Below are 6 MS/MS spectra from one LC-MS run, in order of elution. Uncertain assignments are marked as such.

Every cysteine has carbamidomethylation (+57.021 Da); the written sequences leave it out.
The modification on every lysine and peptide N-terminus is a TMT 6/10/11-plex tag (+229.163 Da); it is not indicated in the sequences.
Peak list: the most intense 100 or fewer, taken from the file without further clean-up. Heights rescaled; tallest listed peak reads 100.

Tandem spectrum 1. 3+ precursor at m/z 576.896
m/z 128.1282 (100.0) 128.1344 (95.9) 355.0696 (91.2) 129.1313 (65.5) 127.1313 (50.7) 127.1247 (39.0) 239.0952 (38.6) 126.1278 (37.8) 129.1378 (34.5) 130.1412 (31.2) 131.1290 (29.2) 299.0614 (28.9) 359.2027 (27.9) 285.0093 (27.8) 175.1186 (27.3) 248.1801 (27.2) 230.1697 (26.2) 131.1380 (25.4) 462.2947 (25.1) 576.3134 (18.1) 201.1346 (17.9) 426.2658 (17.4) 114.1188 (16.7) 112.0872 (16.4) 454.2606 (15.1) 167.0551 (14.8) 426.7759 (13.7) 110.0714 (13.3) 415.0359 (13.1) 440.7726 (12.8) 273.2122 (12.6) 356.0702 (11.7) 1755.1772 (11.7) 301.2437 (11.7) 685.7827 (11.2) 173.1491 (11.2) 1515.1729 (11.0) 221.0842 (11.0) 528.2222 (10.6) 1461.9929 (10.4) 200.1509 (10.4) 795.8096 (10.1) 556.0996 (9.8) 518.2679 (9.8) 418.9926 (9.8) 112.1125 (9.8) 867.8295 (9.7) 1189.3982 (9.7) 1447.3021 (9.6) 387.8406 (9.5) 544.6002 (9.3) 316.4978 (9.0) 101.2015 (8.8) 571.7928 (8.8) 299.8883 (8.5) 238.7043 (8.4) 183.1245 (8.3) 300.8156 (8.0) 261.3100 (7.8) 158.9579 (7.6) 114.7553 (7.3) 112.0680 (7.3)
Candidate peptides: unassigned

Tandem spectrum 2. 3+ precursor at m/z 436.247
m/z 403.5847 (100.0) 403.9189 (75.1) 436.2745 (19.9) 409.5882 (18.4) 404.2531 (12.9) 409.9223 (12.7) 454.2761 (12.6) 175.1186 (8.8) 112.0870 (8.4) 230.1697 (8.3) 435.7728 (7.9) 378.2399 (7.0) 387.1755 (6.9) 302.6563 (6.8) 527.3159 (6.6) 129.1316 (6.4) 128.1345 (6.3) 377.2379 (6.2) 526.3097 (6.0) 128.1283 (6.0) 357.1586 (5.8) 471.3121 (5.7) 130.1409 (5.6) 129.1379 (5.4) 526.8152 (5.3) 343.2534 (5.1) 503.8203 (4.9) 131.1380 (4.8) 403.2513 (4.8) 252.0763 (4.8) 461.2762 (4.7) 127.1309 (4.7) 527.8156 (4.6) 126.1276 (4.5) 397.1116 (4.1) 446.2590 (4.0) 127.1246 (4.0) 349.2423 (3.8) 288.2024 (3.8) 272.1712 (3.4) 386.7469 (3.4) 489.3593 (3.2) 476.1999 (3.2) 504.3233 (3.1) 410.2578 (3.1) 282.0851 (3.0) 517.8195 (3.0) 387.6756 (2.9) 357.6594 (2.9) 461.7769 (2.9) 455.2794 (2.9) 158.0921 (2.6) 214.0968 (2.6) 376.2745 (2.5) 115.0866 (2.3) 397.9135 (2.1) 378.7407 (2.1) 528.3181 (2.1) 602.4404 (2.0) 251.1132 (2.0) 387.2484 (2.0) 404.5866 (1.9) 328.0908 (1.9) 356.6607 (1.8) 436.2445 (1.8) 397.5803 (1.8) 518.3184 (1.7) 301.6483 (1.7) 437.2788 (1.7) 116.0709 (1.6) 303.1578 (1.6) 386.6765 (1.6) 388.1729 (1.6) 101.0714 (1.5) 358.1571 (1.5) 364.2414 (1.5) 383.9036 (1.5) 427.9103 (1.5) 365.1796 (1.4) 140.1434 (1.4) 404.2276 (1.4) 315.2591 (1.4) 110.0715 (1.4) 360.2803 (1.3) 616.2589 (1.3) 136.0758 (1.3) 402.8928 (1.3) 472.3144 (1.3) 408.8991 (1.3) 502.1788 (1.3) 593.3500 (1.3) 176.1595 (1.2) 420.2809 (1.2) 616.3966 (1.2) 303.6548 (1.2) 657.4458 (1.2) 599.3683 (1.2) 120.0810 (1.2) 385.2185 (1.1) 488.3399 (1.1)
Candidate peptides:
1) LQQRPS(+79.97)LR	uncertain
Explained peaks: y_1 (175.12) | y_2 (288.20) | b_1 (343.25) | b_2 (471.31) | b_3 (599.37) | b_4 2+ (378.24) | y_1-NH3 (158.09) | y_4-H3PO4 (454.28) | b_6-H3PO4 2+ (461.28) | b_7-H3PO4 2+ (517.82) | a_1 (315.26) | parent-H3PO4 3+ (403.58) | parent 3+ (436.24) | imm(Q) (101.07) | imm(R-NH3) (112.09) | tag ion (230.17) | tag reporter (126.13) | tag reporter (127.12) | tag reporter (127.13) | tag reporter (128.13) | tag reporter (128.13) | tag reporter (129.13) | tag reporter (129.14) | tag reporter (130.14) | tag reporter (131.14) | b_4 2+ isotope (378.74) | parent-H3PO4 3+ isotope (403.92) | parent-H3PO4 3+ 2nd isotope (404.25) | parent-H3PO4 3+ 3rd isotope (404.59) | y_4-H3PO4 isotope (455.28) | b_6-H3PO4 2+ isotope (461.78) | b_2 isotope (472.31) | b_7-H3PO4 2+ isotope (518.32)

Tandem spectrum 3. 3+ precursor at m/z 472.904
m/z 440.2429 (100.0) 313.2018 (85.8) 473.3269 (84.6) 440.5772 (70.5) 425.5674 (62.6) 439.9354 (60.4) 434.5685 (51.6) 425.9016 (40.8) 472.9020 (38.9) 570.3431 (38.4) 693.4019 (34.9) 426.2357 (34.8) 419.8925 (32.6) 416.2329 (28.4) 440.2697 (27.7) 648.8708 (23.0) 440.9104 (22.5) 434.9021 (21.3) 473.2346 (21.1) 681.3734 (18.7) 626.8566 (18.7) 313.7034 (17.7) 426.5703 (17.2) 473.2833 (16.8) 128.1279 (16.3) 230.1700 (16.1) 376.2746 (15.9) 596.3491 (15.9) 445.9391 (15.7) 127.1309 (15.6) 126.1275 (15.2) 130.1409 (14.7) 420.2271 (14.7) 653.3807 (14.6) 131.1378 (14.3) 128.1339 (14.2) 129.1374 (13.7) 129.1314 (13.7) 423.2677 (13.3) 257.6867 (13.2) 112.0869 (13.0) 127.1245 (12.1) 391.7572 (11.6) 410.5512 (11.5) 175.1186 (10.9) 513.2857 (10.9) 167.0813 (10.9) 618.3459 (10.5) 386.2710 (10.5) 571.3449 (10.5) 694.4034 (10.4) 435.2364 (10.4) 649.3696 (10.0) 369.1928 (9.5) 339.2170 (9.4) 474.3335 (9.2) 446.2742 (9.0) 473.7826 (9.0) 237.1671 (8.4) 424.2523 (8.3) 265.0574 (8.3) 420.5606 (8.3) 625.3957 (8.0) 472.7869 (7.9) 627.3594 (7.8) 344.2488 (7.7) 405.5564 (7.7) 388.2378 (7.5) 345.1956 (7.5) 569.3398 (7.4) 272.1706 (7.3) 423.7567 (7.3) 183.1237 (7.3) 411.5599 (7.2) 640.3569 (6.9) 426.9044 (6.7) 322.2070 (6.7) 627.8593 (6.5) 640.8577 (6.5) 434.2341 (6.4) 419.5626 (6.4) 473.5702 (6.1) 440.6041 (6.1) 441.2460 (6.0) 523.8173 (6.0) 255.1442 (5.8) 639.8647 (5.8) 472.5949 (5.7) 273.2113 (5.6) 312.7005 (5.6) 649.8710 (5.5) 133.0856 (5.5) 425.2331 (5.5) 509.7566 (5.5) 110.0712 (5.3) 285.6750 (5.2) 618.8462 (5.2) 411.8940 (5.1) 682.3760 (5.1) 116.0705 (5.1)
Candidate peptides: unknown

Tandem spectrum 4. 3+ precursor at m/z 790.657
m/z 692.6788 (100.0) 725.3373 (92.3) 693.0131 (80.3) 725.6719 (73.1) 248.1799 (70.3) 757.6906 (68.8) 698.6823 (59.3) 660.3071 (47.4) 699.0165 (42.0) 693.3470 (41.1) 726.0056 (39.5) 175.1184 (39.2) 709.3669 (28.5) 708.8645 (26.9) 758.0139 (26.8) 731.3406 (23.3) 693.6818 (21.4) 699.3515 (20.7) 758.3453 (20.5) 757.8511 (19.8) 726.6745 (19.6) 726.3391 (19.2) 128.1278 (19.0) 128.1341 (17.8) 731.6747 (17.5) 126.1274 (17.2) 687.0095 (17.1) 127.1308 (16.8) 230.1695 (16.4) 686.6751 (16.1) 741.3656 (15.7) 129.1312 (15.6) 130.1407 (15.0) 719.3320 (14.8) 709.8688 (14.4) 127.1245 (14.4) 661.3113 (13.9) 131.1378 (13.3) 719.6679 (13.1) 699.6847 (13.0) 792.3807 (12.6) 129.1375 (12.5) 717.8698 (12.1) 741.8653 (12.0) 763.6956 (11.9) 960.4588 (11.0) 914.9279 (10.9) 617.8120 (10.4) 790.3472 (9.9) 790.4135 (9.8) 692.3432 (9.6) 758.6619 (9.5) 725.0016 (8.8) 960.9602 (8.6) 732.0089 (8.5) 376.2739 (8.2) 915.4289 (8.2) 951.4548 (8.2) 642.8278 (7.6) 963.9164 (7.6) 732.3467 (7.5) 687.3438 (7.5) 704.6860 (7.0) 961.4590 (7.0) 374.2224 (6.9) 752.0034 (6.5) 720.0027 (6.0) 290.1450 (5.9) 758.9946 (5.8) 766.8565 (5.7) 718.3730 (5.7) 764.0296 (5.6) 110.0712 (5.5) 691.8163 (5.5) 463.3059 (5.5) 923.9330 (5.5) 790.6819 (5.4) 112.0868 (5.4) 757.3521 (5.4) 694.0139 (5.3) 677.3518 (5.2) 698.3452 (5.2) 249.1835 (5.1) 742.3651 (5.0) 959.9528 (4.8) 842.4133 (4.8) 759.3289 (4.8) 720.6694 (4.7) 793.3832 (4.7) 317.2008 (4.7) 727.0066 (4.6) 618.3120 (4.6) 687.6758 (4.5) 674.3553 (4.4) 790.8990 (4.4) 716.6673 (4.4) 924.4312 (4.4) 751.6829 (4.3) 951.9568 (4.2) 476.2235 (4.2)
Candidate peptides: unknown

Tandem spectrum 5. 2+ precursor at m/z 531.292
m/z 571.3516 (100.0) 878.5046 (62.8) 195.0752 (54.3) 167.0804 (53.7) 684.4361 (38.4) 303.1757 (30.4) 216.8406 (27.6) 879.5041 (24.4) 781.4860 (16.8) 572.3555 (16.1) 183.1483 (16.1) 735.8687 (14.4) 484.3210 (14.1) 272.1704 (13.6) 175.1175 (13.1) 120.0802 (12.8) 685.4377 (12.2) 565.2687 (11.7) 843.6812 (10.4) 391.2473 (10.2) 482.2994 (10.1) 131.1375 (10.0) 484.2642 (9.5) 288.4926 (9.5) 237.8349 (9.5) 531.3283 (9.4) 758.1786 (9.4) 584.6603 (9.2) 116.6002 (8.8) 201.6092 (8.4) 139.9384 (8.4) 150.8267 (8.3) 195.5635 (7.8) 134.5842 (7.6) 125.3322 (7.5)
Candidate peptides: no confident match

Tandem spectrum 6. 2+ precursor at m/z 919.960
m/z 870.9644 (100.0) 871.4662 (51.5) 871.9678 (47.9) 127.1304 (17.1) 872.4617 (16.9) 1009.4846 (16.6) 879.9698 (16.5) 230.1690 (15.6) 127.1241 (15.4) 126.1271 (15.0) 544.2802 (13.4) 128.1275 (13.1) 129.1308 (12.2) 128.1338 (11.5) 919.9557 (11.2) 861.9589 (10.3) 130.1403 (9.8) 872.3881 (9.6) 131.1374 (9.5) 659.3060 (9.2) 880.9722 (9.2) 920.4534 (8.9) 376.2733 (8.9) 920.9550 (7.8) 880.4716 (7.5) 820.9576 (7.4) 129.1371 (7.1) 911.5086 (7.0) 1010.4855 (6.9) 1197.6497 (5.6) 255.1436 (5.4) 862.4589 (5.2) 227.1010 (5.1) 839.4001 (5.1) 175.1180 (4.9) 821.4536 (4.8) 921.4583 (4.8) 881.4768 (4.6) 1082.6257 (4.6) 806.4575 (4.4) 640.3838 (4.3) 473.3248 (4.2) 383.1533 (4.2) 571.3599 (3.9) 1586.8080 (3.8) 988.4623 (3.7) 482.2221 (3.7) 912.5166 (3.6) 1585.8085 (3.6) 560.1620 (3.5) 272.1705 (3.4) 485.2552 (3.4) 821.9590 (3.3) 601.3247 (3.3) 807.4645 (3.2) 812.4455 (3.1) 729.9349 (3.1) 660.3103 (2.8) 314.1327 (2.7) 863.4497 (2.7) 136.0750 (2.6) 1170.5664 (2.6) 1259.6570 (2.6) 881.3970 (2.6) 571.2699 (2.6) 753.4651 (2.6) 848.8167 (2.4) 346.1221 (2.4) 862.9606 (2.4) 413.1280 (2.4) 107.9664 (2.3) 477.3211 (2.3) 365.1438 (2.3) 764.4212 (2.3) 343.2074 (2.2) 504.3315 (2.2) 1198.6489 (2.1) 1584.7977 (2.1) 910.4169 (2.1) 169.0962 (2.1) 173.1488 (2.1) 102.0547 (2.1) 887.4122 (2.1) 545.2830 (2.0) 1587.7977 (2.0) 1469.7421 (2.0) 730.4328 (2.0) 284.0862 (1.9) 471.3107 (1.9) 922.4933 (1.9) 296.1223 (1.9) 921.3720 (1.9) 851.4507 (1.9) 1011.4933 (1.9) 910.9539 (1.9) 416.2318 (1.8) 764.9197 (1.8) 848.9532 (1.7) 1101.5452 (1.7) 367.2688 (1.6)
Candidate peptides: unassigned

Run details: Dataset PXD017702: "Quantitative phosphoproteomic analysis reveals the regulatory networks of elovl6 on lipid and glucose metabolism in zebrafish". Origin (species): Danio rerio. Experimental condition: material: liver; extract: IMAC phosphopeptide enrichment; tmt mix: wild type and elovl6 knockout livers. The enzyme used for digestion was trypsin. Precursors were fragmented using HCD; instrument: Q Exactive Plus.